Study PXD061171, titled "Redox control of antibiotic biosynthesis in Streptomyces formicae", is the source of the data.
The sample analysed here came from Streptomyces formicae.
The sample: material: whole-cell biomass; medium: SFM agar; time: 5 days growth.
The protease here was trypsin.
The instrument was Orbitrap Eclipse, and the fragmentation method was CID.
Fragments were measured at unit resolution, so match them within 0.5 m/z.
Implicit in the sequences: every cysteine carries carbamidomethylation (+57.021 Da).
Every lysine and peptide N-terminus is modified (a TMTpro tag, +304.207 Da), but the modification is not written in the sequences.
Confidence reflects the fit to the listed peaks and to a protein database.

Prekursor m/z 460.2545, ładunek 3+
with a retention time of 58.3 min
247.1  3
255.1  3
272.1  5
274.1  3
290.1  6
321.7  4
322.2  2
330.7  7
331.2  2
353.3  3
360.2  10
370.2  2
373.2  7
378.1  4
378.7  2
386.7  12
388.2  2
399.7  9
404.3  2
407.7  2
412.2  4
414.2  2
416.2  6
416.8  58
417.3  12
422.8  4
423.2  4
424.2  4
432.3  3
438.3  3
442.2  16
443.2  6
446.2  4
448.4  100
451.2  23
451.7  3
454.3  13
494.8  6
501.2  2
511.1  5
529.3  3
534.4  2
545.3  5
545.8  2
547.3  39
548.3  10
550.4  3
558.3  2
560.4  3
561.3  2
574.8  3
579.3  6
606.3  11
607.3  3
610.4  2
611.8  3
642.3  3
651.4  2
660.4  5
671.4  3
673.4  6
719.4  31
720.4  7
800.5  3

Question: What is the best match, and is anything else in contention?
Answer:
- GEDLLSSTPR - firm, 99%

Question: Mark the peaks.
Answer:
272.1	y2+
274.1	y5++
330.7	y6++
360.2	b4++
373.2	y3+
416.8	b5++
442.2	y4-H2O+
451.2	b6-H2O++
454.3	prec-H2O+++
547.3	y5+
548.3	y5+ isotope
606.3	b3+
607.3	b3+ isotope
660.4	y6+
719.4	b4+
720.4	b4+ isotope

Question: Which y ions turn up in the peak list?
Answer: y2, y3, y5 and y6.

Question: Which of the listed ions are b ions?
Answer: b3, b4 and b5.

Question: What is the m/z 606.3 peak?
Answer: Peak m/z 606.3 -> b3+: the first 3 residues (GED), charge 1+.